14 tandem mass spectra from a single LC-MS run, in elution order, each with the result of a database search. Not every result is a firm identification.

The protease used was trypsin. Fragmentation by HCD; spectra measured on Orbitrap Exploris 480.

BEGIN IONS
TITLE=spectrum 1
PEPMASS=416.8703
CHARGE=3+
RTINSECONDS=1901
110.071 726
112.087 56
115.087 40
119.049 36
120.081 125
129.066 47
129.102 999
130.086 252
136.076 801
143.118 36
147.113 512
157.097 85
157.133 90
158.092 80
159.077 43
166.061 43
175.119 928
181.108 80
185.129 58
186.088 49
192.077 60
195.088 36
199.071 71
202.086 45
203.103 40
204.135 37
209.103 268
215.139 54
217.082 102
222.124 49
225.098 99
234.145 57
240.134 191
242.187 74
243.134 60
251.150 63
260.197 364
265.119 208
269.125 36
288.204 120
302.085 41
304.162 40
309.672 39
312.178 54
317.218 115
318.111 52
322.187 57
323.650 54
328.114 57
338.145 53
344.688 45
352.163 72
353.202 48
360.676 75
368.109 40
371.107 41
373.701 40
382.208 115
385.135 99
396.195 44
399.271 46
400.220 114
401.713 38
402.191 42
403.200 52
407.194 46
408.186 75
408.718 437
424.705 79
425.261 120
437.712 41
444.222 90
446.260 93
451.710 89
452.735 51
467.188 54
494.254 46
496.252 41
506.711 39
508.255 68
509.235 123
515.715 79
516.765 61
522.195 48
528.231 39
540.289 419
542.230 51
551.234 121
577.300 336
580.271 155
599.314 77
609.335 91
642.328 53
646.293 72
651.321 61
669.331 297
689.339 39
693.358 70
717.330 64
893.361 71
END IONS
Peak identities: 110.071: imm(H); 669.331: y6; 580.271: b5; 217.082: y2-NH3; 157.133: a2; 444.222: b8++; 693.358: b6; 508.255: b9++; 651.321: y6-H2O; 185.129: b2; 322.187: b3
Best hit: IAHEEIHGQQS
Confidence: 90%
Calculated mass: 1247.5895 Da

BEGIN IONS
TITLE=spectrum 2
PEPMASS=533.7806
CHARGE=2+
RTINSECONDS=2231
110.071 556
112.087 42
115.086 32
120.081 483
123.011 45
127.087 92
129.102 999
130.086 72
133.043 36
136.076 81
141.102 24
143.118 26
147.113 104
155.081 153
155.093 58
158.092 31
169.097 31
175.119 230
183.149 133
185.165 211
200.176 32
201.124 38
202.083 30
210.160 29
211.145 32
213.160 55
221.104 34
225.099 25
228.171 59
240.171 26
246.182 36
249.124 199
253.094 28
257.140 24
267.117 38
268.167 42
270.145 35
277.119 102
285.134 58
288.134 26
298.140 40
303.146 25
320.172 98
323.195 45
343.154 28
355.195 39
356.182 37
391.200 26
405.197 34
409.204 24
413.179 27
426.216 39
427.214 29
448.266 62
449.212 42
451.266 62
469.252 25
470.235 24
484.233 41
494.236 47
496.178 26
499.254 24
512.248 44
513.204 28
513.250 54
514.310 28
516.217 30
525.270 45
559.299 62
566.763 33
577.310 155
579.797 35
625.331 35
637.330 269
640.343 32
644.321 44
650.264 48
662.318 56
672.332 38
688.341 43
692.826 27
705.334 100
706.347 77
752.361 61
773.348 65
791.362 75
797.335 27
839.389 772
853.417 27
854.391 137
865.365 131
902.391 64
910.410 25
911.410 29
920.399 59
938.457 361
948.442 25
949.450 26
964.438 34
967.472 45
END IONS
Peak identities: 839.389: y7; 938.457: y8; 637.330: y5; 175.119: y1; 136.076: imm(Y); 451.266: y3; 752.361: y6; 228.171: b2; 525.270: prec-NH3++; 112.087: imm(R-NH3); 200.176: a2; 211.145: b2-NH3; 158.092: y1-NH3; 210.160: b2-H2O
Best hit: KVSDGEYIR
Confidence: 99%
Calculated mass: 1065.5455 Da

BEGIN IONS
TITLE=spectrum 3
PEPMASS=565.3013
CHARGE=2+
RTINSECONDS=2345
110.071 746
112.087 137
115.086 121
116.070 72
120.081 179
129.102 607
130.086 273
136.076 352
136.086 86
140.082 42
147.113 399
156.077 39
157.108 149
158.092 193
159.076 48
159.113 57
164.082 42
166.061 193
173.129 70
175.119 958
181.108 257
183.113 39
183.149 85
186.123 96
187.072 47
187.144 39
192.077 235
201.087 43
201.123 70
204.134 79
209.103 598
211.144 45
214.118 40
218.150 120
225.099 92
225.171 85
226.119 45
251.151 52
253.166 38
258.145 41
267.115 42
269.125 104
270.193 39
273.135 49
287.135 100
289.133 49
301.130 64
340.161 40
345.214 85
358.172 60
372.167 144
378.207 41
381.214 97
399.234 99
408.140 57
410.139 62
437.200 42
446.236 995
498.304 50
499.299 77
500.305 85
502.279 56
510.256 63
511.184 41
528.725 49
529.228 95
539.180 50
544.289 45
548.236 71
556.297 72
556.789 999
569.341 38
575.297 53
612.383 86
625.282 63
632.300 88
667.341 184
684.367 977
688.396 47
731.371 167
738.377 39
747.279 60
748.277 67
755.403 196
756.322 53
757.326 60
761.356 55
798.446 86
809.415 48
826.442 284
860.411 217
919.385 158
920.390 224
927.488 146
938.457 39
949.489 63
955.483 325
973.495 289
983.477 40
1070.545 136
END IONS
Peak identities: 556.789: prec-NH3++; 446.236: y4; 684.367: b6; 175.119: y1; 955.483: b9; 973.495: y9; 826.442: b8; 860.411: y8; 755.403: b7; 158.092: y1-NH3; 667.341: b6-NH3; 731.371: y7; 157.108: y1-H2O; 927.488: a9; 112.087: imm(R-NH3); 287.135: y2-NH3; 399.234: b3; 632.300: y6; 798.446: a8; 556.297: prec-H2O++; 358.172: y3-NH3; 498.304: b4; 809.415: b8-NH3; 159.076: internal AD-CO; 187.072: internal AD; 201.087: internal AE; 378.207: b7++; 270.193: b2; 938.457: b9-NH3; 738.377: b7-NH3; 253.166: b2-NH3; 569.341: b5
Best hit: RIEVADAAER
Confidence: 99%
Calculated mass: 1128.5887 Da

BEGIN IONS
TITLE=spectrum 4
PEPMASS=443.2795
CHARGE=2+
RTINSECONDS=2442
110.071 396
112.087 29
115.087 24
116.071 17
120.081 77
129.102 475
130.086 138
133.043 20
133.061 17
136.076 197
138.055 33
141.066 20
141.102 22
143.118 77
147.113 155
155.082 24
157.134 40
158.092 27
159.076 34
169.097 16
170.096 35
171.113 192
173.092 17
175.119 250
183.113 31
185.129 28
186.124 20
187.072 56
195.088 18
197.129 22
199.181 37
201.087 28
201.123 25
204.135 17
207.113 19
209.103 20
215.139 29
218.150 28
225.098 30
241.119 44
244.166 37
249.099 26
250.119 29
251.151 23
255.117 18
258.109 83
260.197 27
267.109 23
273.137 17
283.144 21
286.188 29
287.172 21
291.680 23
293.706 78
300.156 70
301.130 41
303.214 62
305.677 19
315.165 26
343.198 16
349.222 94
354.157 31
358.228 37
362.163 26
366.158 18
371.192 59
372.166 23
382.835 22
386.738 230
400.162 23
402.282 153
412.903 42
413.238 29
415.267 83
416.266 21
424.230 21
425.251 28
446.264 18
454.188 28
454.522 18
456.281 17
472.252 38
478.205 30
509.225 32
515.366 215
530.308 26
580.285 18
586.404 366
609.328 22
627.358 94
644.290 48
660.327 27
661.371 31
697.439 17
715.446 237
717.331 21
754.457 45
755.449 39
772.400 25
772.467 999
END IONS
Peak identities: 772.467: y7; 586.404: y5; 175.119: y1; 715.446: y6; 386.738: y7++; 515.366: y4; 171.113: b2; 402.282: y3; 349.222: y6-H2O++; 258.109: internal GEA; 293.706: y5++; 143.118: a2; 300.156: b3; 303.214: y2; 371.192: b4; 187.072: internal GE; 754.457: y7-H2O; 157.134: internal AL-CO; 358.228: y6++; 159.076: internal GE-CO; 413.238: internal EALV; 112.087: imm(R-NH3); 286.188: y2-NH3; 185.129: internal AL; 201.087: internal EA; 158.092: y1-NH3; 697.439: y6-H2O; 173.092: internal EA-CO; 343.198: a4
Best hit: IGEALVKR
Confidence: 99%
Calculated mass: 884.5444 Da

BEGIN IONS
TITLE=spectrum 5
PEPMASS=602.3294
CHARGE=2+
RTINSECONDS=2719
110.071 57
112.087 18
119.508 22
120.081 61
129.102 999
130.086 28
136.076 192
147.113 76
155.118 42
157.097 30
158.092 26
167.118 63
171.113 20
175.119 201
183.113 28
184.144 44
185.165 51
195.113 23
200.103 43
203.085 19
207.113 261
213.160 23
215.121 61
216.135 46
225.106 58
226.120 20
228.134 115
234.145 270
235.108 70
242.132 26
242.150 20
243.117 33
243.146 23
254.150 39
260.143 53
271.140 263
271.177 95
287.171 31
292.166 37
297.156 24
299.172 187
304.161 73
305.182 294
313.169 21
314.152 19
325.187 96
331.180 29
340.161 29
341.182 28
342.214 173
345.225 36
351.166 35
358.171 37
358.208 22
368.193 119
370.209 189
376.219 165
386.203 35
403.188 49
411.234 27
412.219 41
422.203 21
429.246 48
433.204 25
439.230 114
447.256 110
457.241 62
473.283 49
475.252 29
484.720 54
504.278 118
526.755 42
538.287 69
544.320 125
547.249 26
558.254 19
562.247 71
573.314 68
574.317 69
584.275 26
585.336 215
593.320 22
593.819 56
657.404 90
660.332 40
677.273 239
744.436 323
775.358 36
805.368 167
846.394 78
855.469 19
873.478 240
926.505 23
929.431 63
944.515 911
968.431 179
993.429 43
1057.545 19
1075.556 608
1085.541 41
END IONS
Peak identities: 944.515: y9; 1075.556: y10; 744.436: y7; 873.478: y8; 175.119: y1; 370.209: internal LAQG; 299.172: internal QGI; 544.320: y5; 271.177: y2-NH3; 657.404: y6; 538.287: y10++; 593.819: prec-NH3++; 260.143: b2; 473.283: y4; 660.332: b6; 345.225: y3; 243.117: b2-NH3; 331.180: b3; 242.132: b2-H2O; 158.092: y1-NH3; 547.249: b5; 926.505: y9-H2O; 593.320: prec-H2O++; 313.169: b3-H2O; 855.469: y8-H2O; 1057.545: y10-H2O; 314.152: b3-NH3; 112.087: imm(R-NH3)
Best hit: KMAESLAQGIR
Confidence: 99%
Calculated mass: 1202.6441 Da

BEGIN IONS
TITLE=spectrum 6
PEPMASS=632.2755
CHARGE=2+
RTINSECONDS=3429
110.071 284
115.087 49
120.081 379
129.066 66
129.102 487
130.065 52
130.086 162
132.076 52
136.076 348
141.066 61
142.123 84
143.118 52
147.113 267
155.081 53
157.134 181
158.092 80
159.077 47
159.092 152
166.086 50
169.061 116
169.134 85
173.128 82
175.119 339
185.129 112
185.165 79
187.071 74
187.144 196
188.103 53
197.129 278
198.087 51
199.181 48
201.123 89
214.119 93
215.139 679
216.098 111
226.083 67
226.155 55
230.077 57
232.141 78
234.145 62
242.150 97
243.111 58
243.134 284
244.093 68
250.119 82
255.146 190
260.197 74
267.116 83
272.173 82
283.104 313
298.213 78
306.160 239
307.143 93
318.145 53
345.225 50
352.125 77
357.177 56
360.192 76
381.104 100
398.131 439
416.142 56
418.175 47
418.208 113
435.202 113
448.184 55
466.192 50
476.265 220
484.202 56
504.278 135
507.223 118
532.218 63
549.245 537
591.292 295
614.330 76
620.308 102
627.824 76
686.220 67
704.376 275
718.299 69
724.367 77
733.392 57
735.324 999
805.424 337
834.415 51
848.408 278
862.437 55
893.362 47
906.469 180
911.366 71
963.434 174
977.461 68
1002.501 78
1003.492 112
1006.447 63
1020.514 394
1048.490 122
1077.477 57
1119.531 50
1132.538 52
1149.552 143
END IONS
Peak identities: 735.324: y5; 549.245: y4; 398.131: b4-H2O; 175.119: y1; 283.104: b3-H2O; 848.408: y6; 306.160: y2; 963.434: y7; 159.092: imm(W); 169.061: b2-H2O; 435.202: y3; 158.092: y1-NH3; 187.071: b2; 718.299: y5-NH3; 532.218: y4-NH3; 1077.477: y8; 416.142: b4; 418.175: y3-NH3; 159.077: a2
Best hit: EGNDLWNEMR
Confidence: 99%
Calculated mass: 1262.5350 Da
Another precursor seems to contribute: LENTTIDMLGR/2 at m/z 631.82, with 232.141: y2; 243.134: b2; 345.225: y3; 357.177: b3; 476.265: y4; 591.292: y5; 704.376: y6; 805.424: y7; 906.469: y8; 1020.514: y9; 1149.552: y10

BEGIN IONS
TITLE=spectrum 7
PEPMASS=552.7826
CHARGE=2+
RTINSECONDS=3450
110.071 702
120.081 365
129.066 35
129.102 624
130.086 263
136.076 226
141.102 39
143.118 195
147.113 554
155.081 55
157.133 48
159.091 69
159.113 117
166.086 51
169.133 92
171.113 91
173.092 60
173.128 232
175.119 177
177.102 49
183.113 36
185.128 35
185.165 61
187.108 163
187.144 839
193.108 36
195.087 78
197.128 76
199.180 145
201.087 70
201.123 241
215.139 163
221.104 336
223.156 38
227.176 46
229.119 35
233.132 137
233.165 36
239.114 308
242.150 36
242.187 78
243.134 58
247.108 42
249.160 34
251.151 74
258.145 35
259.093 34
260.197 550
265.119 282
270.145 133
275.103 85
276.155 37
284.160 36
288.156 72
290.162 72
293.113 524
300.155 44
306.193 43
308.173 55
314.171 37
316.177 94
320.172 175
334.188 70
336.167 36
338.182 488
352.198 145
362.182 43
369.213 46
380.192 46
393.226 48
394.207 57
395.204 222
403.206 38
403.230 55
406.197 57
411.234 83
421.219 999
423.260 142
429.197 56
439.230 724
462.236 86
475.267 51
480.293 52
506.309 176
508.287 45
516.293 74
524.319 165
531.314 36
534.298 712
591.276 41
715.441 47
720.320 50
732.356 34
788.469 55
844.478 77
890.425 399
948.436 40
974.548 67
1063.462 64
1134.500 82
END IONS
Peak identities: 187.144: a2; 129.102: y1-H2O; 147.113: y1; 890.425: y7; 130.086: y1-NH3; 215.139: b2; 462.236: y3; 197.128: b2-H2O; 159.091: imm(W); 720.320: y5; 591.276: y4; 276.155: y2; 258.145: y2-H2O
Best hit: TIGLEEWEK
Confidence: 99%
Calculated mass: 1103.5499 Da

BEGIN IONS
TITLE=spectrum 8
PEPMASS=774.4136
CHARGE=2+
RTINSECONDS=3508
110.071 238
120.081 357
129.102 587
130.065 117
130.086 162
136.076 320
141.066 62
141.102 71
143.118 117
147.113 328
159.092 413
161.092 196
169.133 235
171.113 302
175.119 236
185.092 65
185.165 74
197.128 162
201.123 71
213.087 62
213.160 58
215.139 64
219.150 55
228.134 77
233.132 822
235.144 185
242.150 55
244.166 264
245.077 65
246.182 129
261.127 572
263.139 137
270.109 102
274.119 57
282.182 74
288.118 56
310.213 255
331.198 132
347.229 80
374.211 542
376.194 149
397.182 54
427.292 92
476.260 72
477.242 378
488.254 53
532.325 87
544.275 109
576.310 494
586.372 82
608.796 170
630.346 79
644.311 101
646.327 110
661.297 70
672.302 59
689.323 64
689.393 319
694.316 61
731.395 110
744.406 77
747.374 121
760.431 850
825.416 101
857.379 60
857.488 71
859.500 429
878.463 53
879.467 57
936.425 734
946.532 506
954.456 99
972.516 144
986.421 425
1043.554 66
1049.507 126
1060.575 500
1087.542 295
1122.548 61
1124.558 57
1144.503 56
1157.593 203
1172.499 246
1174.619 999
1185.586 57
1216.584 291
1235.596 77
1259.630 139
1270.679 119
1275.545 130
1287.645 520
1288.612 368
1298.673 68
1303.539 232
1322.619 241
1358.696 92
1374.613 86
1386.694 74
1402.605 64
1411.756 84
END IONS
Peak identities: 1174.619: y12; 760.431: y8; 233.132: a2; 261.127: b2; 374.211: b3; 946.532: y10; 1060.575: y11; 576.310: y6; 859.500: y9; 477.242: y5; 689.393: y7; 310.213: b3-CH4SO; 175.119: y1; 1157.593: y12-NH3; 197.128: b2-CH4SO; 376.194: y4; 972.516: b9; 1270.679: y13-NH3; 1043.554: y11-NH3; 689.323: b6; 672.302: b6-NH3; 488.254: b4
Best hit: M(+15.99)LLNNSVAIVTGGSR
Confidence: 99%
Calculated mass: 1546.8137 Da

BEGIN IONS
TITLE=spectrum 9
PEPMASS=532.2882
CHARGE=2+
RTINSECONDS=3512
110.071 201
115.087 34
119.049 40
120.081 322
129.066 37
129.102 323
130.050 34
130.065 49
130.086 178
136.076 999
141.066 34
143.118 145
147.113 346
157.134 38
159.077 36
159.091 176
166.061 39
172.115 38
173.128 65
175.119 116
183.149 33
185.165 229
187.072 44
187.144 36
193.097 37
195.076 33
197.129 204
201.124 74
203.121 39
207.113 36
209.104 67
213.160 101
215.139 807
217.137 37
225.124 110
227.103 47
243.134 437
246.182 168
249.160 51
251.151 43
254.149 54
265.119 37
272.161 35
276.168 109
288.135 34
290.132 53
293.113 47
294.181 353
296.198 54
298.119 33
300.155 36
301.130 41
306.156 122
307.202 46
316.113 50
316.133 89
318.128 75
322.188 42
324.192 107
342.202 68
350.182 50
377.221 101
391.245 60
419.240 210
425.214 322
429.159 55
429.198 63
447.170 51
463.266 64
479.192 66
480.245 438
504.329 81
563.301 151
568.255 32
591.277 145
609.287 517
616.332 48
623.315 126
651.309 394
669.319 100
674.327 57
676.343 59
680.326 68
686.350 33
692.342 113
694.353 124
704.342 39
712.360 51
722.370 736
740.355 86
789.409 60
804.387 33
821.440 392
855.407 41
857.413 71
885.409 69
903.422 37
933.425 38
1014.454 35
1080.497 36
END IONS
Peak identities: 215.139: a2; 722.370: y6; 609.287: y5; 480.245: y4; 243.134: b2; 821.440: y7; 294.181: y2; 147.113: y1; 129.102: y1-H2O; 120.081: imm(F); 130.086: y1-NH3; 591.277: y5-H2O; 225.124: b2-H2O; 276.168: y2-H2O; 324.192: b3-H2O; 342.202: b3; 429.198: internal LEGE; 316.113: internal EGE; 300.155: internal LEG
Best hit: ELVLEGEFK
Confidence: 98%
Calculated mass: 1062.5597 Da

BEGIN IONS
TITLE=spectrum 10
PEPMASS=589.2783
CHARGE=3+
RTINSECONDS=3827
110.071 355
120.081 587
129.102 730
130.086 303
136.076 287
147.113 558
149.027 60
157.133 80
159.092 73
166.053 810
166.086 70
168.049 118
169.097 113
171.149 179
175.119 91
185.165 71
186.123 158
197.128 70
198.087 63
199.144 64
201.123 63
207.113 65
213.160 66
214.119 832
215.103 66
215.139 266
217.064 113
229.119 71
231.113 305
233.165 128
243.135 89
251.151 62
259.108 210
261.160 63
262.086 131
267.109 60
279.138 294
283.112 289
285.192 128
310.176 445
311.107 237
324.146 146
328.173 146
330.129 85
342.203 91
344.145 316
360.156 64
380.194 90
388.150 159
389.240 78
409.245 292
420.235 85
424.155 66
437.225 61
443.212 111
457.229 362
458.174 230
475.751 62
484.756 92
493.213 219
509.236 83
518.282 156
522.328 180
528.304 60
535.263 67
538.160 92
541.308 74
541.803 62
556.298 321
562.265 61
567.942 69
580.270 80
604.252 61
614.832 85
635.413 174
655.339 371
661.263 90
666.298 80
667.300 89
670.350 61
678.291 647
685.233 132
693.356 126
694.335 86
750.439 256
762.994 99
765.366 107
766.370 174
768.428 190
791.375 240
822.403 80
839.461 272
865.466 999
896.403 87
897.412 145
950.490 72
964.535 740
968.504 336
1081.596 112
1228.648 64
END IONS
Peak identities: 129.102: y1-H2O; 120.081: imm(F); 147.113: y1; 655.339: y5; 110.071: imm(H); 968.504: y8; 130.086: y1-NH3; 839.461: y7; 768.428: y6; 518.282: y4; 328.173: y5++; 685.233: b5; 262.086: b2; 1081.596: y9; 538.160: b4; 484.756: y8++; 380.194: internal IHE; 614.832: y10++; 420.235: y7++; 509.236: internal HELE; 389.240: y3; 950.490: y8-H2O; 567.942: prec-CH4SO+++; 424.155: internal M(+15.99)EF; 1228.648: y10; 198.087: b2-CH4SO; 475.751: y8-H2O++; 670.350: y11-H2O++
Best hit: M(+15.99)NM(+15.99)EFIEAIHELEK
Confidence: 50%
Not ruled out: M(+15.99)NM(+15.99)EFIEALHELEK (50%)
These differ only by I and L, which have the same mass.

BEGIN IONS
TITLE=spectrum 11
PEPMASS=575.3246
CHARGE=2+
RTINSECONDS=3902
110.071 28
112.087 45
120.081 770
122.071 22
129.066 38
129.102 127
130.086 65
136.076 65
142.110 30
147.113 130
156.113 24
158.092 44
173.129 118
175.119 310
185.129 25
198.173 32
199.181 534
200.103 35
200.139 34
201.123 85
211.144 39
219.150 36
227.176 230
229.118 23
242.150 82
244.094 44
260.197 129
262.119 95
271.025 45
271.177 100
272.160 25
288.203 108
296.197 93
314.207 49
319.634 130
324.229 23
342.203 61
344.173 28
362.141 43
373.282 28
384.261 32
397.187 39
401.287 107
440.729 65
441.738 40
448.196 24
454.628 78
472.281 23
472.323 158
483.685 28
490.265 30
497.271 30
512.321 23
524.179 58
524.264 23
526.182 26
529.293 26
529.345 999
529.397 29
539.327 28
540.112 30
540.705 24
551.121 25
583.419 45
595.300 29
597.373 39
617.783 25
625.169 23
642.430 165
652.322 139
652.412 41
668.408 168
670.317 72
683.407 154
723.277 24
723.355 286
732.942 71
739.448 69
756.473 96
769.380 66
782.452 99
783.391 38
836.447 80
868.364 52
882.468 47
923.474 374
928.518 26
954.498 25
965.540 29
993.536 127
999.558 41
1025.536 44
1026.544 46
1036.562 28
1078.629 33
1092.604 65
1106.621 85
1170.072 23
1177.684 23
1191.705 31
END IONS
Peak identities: 199.181: a2; 923.474: y8; 175.119: y1; 723.355: y6; 227.176: b2; 652.322: y5; 296.197: b3-H2O; 242.150: internal IAG; 836.447: y7; 136.076: imm(Y); 314.207: b3; 112.087: imm(R-NH3); 158.092: y1-NH3; 200.103: internal AGA; 595.300: y4; 1036.562: y9; 344.173: y2-NH3; 272.160: internal SIA; 524.264: y3
Best hit: LLSIAGAYWR
Confidence: 99%
Calculated mass: 1148.6342 Da

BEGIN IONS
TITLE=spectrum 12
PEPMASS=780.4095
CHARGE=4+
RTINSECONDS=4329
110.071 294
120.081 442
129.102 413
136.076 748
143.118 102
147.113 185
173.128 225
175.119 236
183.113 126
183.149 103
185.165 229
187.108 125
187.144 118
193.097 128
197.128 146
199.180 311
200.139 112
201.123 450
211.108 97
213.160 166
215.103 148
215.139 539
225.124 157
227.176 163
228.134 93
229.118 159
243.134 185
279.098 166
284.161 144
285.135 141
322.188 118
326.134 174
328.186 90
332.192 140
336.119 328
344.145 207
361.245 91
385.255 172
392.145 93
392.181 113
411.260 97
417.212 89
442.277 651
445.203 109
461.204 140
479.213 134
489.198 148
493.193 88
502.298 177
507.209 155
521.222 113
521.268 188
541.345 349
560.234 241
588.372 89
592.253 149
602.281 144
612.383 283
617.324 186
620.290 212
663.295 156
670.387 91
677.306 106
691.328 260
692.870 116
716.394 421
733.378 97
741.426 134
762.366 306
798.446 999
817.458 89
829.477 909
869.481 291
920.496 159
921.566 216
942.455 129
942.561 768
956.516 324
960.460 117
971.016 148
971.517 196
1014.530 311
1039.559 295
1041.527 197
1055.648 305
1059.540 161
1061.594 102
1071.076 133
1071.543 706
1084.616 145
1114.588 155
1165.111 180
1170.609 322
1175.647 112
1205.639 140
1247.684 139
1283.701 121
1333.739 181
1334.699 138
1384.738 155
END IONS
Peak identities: 136.076: imm(Y); 215.139: a2; 129.102: y1-H2O; 336.119: internal GYD; 1014.530: y19++; 110.071: imm(H); 560.234: b5-H2O; 971.517: y18++ iso1; 147.113: y1; 243.134: b2; 1165.111: y22++; 920.496: y17++; 225.124: b2-H2O; 1114.588: y21++; 1384.738: y12; 971.016: y18++; 1084.616: y10; 1247.684: y11; 1071.076: y20++; 960.460: b9-H2O; 692.870: y12++; 445.203: b4-H2O; 677.306: b6; 228.134: internal GAV; 361.245: y3; 328.186: internal DVI; 588.372: y6
Best hit: ELGYDVITSLSTGLDAVHYYPVHGAVTIK
Confidence: 99%
Calculated mass: 3117.6023 Da

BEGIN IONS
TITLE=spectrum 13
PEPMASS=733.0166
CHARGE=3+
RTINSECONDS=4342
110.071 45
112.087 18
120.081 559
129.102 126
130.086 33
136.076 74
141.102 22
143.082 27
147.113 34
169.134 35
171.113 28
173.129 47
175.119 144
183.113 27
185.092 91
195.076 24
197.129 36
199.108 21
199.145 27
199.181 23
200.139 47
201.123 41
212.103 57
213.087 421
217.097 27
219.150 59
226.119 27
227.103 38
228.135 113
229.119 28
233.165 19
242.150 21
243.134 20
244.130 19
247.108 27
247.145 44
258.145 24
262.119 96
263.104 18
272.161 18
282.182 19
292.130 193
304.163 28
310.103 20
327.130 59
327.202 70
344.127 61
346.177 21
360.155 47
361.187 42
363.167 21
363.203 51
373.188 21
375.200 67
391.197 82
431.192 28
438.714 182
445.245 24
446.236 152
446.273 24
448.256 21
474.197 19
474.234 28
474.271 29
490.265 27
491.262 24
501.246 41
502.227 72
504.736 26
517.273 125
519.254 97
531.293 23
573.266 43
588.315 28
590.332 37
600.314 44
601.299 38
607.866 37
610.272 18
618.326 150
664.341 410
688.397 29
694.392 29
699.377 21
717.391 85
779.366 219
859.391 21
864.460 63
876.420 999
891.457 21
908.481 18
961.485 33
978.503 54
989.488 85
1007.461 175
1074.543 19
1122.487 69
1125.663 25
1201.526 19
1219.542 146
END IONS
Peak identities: 876.420: y8; 120.081: imm(F); 213.087: internal PD; 664.341: y6; 779.366: y7; 292.130: b3; 438.714: y8++; 1007.461: y9; 446.236: y4; 618.326: b6; 1219.542: y11; 175.119: y1; 517.273: y5; 228.135: internal VQ; 519.254: b5; 262.119: internal FN; 185.092: internal PD-CO; 717.391: b7; 391.197: b4; 502.227: b5-NH3; 327.202: internal VQV; 1122.487: y10; 375.200: y3; 864.460: b8; 344.127: internal PDM; 327.130: internal NPD; 219.150: internal FV-CO; 212.103: internal NP; 978.503: b9; 363.203: a4; 360.155: internal PDF; 200.139: internal VQ-CO; 247.145: internal FV; 600.314: b6-H2O; 573.266: internal PDFAAA; 361.187: internal VFN; 501.246: b5-H2O; 601.299: b6-NH3; 590.332: a6; 961.485: b9-NH3; 474.271: internal FVQV; 431.192: internal PDFA; 304.163: y2; 199.145: internal VV; 143.082: internal AA; 491.262: a5; 699.377: b7-H2O; 859.391: y8-NH3; 373.188: b4-H2O; 1201.526: y11-H2O; 474.197: internal FNPD; 610.272: y11++; 112.087: imm(R-NH3); 263.104: internal DF
Best hit: SGFVQVVFNPDMPDFAAAER
Confidence: 99%
Calculated mass: 2196.0310 Da

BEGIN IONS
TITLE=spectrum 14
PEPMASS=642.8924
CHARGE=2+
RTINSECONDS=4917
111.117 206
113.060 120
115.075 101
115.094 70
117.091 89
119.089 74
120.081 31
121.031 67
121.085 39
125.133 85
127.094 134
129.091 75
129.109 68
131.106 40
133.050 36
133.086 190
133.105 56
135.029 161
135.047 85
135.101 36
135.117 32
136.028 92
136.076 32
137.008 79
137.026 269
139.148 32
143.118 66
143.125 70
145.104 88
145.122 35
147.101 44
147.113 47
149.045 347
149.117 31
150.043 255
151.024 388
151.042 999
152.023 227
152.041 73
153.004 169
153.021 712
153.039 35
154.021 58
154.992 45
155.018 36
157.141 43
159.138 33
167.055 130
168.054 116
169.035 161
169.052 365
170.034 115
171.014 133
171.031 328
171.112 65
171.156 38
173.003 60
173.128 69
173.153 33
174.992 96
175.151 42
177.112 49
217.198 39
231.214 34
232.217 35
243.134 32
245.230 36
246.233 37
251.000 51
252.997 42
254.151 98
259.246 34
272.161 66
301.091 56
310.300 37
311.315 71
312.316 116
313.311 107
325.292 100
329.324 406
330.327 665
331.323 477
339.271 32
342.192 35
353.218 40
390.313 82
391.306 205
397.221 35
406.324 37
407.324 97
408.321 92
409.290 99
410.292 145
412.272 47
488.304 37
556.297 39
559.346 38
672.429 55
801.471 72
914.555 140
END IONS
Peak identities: 914.555: y8; 254.151: b3-H2O; 801.471: y7; 272.161: b3; 143.118: a2; 171.112: b2; 672.429: y6; 147.113: y1; 353.218: b4-H2O; 559.346: y5; 488.304: y4
Best hit: GLTVLELAELVK
Confidence: 90%
Calculated mass: 1283.7701 Da